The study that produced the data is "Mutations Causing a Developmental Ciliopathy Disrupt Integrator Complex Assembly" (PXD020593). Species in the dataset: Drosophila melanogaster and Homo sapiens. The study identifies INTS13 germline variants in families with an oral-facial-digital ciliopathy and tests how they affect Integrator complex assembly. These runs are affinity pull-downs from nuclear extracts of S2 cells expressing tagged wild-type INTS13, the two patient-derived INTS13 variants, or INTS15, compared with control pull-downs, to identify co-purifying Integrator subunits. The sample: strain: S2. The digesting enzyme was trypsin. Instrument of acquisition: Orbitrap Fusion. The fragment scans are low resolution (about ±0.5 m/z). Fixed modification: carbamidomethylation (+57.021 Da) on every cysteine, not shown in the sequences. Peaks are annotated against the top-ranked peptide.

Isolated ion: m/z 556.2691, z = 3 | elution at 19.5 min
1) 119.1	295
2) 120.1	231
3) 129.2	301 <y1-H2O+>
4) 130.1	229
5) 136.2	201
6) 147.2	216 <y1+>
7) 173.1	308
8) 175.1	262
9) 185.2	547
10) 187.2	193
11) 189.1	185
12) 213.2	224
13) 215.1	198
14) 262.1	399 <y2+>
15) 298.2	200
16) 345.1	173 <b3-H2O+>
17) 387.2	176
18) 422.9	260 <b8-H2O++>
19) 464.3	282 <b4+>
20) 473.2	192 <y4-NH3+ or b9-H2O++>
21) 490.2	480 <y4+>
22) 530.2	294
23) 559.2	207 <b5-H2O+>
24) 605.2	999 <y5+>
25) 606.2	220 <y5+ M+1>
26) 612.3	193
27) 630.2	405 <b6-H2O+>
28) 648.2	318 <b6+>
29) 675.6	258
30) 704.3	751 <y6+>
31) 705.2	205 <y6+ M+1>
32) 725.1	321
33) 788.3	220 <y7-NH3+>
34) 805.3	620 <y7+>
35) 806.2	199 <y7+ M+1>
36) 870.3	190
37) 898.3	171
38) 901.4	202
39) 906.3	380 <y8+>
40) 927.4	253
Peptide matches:
* TCTTLALTTVDNNDK | high
Calculated monoisotopic mass: 1665.7880 Da
Precursor error: -1.5 ppm
Backbone bonds with an ion: 9 of 14
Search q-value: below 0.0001
From protein: Large ribosomal subunit protein eL8 (RpL7A, P46223)
Organism: Drosophila melanogaster